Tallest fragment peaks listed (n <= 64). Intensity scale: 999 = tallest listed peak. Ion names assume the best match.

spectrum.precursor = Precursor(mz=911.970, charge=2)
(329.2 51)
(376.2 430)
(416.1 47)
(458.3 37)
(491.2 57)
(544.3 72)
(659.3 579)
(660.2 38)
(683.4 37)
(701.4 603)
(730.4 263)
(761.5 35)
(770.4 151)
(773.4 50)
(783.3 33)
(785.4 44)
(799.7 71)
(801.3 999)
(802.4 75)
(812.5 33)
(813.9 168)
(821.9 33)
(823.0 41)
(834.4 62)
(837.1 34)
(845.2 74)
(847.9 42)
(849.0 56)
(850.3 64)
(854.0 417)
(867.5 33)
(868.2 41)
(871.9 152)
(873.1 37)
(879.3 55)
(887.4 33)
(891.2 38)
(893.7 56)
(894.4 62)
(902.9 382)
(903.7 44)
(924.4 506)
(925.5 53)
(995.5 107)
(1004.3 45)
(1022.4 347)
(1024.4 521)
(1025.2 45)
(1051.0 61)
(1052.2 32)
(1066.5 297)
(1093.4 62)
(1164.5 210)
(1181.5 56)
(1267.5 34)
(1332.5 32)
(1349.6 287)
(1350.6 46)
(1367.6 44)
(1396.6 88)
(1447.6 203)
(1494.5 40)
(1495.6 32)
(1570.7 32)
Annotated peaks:
m/z 376.2: y1
m/z 491.2: y2
m/z 701.4: y4
m/z 1022.4: y7
m/z 1093.4: y8
m/z 1164.5: y9
m/z 329.2: b1
m/z 416.1: b2
m/z 544.3: b3
m/z 659.3: b4
m/z 730.4: b5
m/z 801.3: b6
m/z 1332.5: b11
m/z 1447.6: b12
m/z 683.4: y4-18
m/z 770.4: y5-98
m/z 850.3: y5-18
m/z 924.4: y7-98
m/z 995.5: y8-98
m/z 1066.5: y9-98
m/z 1181.5: y10-98
m/z 1396.6: y12-98
m/z 783.3: b6-18
m/z 1024.4: b9-98
m/z 1349.6: b12-98
m/z 773.4: a6
m/z 902.9: precursor-18^2
m/z 660.2: b4 iso1
m/z 802.4: b6 iso1
m/z 1350.6: b12-98 iso1
Match: (+229.16)-VSQDAAPGS(+79.97)PLDK(+229.16)
Probability: 99%
PTMs: a TMT 6/10/11-plex tag on the N-terminus, phosphorylation on S9 and a TMT 6/10/11-plex tag on K13; Calculated monoisotopic mass: 1821.9279 Da; Explained intensity: 76%; Cleavages seen: 9 of 12; Protein's organism: Homo sapiens; Residues whose order the peaks leave open: P7-S9, P10-L11

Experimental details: Origin (species): Homo sapiens. Instrument = Orbitrap Fusion. The fragment scans are low resolution (about ±0.5 m/z).